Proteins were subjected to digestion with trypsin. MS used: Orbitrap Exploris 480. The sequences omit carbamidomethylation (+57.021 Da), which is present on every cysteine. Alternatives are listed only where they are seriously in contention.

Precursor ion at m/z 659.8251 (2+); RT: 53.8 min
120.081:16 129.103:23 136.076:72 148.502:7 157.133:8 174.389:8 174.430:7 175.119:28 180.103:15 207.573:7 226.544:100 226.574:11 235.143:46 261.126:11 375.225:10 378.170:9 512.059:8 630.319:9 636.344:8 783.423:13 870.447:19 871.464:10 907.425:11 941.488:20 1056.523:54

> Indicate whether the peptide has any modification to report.
No modification to report.

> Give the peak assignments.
{"136.076": "immonium Y", "1056.523": "y9", "235.143": "a2", "175.119": "y1", "941.488": "y8", "870.447": "y7", "120.081": "immonium F", "783.423": "y6", "378.170": "b3", "636.344": "y5"}

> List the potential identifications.
1) YVDASFYQVAR	99%